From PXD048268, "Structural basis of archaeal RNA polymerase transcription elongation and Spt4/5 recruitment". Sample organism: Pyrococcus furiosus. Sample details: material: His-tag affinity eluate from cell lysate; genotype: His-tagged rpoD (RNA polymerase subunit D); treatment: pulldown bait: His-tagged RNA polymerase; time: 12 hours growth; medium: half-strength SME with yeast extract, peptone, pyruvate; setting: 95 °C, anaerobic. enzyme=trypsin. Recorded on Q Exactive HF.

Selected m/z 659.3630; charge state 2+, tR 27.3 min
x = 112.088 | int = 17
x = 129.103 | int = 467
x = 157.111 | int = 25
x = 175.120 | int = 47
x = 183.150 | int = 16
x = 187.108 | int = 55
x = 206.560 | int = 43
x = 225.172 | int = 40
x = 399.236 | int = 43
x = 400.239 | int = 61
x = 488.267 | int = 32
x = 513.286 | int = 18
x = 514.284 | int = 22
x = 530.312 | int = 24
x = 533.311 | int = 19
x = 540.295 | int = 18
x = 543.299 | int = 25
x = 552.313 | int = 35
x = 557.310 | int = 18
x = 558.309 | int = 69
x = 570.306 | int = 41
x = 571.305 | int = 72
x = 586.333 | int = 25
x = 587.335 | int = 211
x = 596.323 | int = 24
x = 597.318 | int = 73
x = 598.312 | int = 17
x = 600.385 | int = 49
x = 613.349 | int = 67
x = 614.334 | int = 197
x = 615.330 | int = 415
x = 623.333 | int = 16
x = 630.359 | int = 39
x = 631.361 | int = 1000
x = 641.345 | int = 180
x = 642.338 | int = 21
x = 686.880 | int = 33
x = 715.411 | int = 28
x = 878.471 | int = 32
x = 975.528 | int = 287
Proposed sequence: DVKPYDNVVIR
Match confidence: 99%
Molecular formula: C59H96N16O18
Theoretical neutral mass: 1316.7089 Da
Error: +2.0 ppm
Cleavages seen: 6 of 10
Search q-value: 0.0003
Organism: Pyrococcus furiosus
Observed mass: 1316.711 Da
Stretches of unproven order: D1-V2, N7-I10
Interpreted peaks:
112.088 immonium R-NH3
175.120 y1
187.108 a2
488.267 y8 2+
552.313 y9 2+
600.385 y5
715.411 y6
878.471 y7
975.528 y8